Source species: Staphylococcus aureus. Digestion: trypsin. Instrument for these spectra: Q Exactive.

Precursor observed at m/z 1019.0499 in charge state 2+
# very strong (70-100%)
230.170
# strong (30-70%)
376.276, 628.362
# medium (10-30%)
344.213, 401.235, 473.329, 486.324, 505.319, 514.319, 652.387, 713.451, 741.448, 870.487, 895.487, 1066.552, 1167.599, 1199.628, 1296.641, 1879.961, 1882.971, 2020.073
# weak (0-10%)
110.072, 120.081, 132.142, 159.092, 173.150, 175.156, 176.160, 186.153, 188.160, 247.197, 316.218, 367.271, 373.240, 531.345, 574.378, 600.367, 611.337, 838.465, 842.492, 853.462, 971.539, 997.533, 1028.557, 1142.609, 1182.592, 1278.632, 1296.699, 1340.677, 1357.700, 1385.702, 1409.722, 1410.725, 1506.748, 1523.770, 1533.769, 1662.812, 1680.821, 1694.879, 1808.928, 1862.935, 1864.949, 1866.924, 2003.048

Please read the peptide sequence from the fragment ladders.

The precursor is at m/z 1019.0499, its charge is 2+, and its neutral mass is 2036.085 Da.

Beginning at water plus a proton (19.018), read the y ions from the C-terminus:
y1 376.276: +357.258 = K(+229.16)
y2 505.319: +129.043 = E
y3 652.387: +147.068 = F
y4 838.465: +186.078 = W
y5 895.487: +57.022 = G
y7 1066.552: +171.065 = maybe G + N; order not shown
y8 1167.599: +101.047 = T
y9 1296.641: +129.042 = E
y10 1409.722: +113.081 = L/I
y11 1523.770: +114.048 = N
From the final y ion to the full peptide (MH+): 513.32 = maybe Q + R, after taking off the terminal +229.16; order not shown

Start at 1.007 (a proton) and follow the b series from the N-terminus:
b1 344.213: +343.206 = N with the terminal +229.16
b2 401.235: +57.022 = G
b3 514.319: +113.084 = L/I
b4 628.362: +114.043 = N
b5 741.448: +113.086 = L/I
b6 870.487: +129.039 = E
b7 971.539: +101.052 = T
b8 1028.557: +57.018 = G
b9 1142.609: +114.052 = N
b10 1199.628: +57.019 = G
b11 1385.702: +186.074 = W
From the final b ion to the full peptide (MH+, water subtracted): 633.38 = an unread stretch

Matched peptide: [+229.1629]-NGLNLETGNGWFEK[+229.1629]. Calculated mass: 2036.073 Da. These steps cannot tell L from I.

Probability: 0.90
Peak assignments: 376.276 -> y1 | 505.319 -> y2 | 652.387 -> y3 | 838.465 -> y4 | 895.487 -> y5 | 1066.552 -> y7 | 1167.599 -> y8 | 1296.641 -> y9 | 1409.722 -> y10 | 1523.770 -> y11 | 344.213 -> b1 | 401.235 -> b2 | 514.319 -> b3 | 628.362 -> b4 | 741.448 -> b5 | 870.487 -> b6 | 971.539 -> b7 | 1028.557 -> b8 | 1142.609 -> b9 | 1199.628 -> b10 | 1385.702 -> b11 | 1278.632 -> y9-H2O | 1506.748 -> y11-NH3 | 611.337 -> b4-NH3 | 853.462 -> b6-NH3 | 1182.592 -> b10-NH3 | 316.218 -> a1 | 373.240 -> a2 | 486.324 -> a3 | 600.367 -> a4 | 713.451 -> a5 | 842.492 -> a6 | 1357.700 -> a11 | 120.081 -> immonium F | 159.092 -> immonium W | 230.170 -> whole tag